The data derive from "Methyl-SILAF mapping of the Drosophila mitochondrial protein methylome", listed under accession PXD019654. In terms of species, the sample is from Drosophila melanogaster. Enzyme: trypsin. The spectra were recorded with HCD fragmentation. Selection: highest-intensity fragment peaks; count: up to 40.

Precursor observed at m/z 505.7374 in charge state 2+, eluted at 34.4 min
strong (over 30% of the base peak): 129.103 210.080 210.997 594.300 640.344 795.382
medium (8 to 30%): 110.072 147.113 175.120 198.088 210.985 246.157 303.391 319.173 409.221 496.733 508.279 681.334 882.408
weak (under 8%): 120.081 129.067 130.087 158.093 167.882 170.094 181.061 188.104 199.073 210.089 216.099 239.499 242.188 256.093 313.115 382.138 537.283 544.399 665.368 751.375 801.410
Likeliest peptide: QSGGSGQYAR
Reliability: very strong
Theoretical neutral mass: 1009.4577 Da
Mass error: +2.5 ppm
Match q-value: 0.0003
Protein: Elongation factor G, mitochondrial (mEFG1, Q9VM33)
Residues: 536-545
Protein's organism: Drosophila melanogaster
Neutral mass: 1009.460 Da
Order not fixed by the main ion series: none
Peak labels: {"158.093": "y1-NH3", "175.120": "y1", "188.104": "a2", "198.088": "b2-H2O", "199.073": "b2-NH3", "216.099": "b2", "246.157": "y2", "256.093": "b3-NH3", "313.115": "b4-NH3", "409.221": "y3", "496.733": "prec-H2O++", "537.283": "y4", "594.300": "y5", "681.334": "y6", "795.382": "y8", "882.408": "y9"}